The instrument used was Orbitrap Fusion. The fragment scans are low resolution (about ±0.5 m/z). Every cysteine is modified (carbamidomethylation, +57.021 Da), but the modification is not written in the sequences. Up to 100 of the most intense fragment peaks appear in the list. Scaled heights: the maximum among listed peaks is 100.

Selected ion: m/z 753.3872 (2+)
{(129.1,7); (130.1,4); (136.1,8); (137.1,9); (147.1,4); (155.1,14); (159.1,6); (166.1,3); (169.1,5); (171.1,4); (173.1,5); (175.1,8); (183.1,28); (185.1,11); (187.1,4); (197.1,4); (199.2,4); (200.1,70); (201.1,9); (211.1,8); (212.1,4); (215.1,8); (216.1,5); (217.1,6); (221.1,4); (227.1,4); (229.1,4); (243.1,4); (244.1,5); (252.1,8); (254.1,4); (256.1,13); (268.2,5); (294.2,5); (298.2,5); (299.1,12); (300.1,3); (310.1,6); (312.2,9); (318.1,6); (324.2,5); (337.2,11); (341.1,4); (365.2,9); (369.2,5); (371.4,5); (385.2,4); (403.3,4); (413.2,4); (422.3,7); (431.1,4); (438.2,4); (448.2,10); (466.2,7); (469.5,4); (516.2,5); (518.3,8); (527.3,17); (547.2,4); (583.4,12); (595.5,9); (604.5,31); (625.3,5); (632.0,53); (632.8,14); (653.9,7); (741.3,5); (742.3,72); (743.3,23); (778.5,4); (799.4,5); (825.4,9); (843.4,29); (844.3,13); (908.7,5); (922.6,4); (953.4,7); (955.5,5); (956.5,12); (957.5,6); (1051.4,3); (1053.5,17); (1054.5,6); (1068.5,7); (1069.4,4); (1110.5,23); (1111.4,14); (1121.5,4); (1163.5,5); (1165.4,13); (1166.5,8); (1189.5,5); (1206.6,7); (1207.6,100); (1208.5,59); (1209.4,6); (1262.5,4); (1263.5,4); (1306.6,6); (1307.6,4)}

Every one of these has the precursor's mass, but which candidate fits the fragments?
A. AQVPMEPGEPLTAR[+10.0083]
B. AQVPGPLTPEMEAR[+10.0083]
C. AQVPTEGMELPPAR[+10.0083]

B, that is, AQVPGPLTPEMEAR[+10.0083]. Matched b and y ions: 10 for A, 18 for B and 9 for C.

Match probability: 0.99
Peak annotations: {"183.1": "b(2)-NH3", "185.1": "y(1)", "200.1": "b(2)", "256.1": "y(2)", "299.1": "b(3)", "385.2": "y(3)", "516.2": "y(4)", "518.3": "y(9)-H2O++", "527.3": "y(9)++", "604.5": "y(11)++", "742.3": "y(6)", "743.3": "y(6) iso1", "825.4": "y(7)-H2O", "843.4": "y(7)", "844.3": "y(7) iso1", "956.5": "y(8)", "957.5": "y(8) iso1", "1053.5": "y(9)", "1054.5": "y(9) iso1", "1110.5": "y(10)", "1111.4": "y(10) iso1", "1121.5": "b(11)", "1189.5": "y(11)-H2O", "1207.6": "y(11)", "1208.5": "y(11) iso1", "1306.6": "y(12)", "1307.6": "y(12) iso1"}